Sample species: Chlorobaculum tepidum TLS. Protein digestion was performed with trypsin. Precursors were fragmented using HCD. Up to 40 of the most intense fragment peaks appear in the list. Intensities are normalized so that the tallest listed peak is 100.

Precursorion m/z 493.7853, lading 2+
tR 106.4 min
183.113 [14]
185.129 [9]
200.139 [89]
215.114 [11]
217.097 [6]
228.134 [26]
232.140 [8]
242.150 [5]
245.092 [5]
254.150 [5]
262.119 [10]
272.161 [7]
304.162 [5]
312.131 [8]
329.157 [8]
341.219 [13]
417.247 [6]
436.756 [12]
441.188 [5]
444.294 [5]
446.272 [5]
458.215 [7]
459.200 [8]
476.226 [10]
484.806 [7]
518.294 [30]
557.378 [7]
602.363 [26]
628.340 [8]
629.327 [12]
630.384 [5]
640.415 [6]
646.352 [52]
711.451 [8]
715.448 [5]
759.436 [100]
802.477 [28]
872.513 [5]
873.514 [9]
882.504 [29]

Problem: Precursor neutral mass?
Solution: The calculation (m/z − 1.00728) × 2 returns 985.556 Da.

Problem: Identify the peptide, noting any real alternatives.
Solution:
  NLLQTIER (0.99)

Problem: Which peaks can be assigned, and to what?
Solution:
200.139 → a2
228.134 → b2
242.150 → LQ internal
304.162 → y2
341.219 → b3
417.247 → y3
518.294 → y4
628.340 → y5-H2O
629.327 → y5-NH3
646.352 → y5
759.436 → y6
872.513 → y7

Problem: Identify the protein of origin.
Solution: Chromosome partition protein Smc (smc, Q8KBS6), residues 313 to 320.

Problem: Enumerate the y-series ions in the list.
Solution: y2, y3, y4, y5, y6 and y7.

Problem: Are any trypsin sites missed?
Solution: No, none.

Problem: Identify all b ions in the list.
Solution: b2 and b3.